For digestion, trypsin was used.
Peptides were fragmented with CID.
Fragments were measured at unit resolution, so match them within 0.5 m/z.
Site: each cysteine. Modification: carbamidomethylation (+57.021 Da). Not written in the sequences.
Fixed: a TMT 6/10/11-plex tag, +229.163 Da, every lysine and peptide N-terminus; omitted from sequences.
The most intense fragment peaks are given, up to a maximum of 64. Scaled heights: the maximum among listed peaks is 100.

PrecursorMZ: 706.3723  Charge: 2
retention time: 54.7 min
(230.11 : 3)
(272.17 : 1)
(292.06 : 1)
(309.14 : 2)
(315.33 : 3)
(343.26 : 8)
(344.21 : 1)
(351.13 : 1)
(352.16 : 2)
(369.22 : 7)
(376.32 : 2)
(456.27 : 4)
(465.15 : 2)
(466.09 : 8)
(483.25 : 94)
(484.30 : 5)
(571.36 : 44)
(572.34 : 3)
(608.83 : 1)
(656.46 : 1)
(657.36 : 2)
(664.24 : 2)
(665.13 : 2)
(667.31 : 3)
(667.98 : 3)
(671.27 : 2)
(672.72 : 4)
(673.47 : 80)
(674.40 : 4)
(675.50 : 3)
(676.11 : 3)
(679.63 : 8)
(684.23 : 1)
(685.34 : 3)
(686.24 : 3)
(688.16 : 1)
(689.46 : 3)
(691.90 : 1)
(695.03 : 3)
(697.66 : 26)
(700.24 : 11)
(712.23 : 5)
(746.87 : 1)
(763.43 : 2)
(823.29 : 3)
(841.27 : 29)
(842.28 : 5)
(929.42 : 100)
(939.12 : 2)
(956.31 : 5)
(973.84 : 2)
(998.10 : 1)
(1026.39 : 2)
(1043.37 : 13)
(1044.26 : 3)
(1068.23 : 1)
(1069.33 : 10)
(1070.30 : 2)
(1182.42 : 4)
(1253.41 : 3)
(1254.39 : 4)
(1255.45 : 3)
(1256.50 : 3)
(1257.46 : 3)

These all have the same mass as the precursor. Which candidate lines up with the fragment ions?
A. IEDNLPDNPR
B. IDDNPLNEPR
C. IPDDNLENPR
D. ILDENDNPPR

Answer: D (ILDENDNPPR). In terms of matched b and y ions, the counts are 4 for A, 3 for B, 4 for C and 13 for D.

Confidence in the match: 0.99
Assignments:
y(3)	369.22
y(4)	483.25
y(6)	712.23
y(7)	841.27
y(8)	956.31
y(9)	1069.33
b(1)	343.26
b(2)	456.27
b(3)	571.36
b(4)	700.24
b(6)	929.42
b(7)	1043.37
y(4)-H2O	465.15
y(4)-NH3	466.09
y(7)-H2O	823.29
a(1)	315.33
y(4)+i	484.30
b(3)+i	572.34
y(7)+i	842.28
b(7)+i	1044.26
y(9)+i	1070.30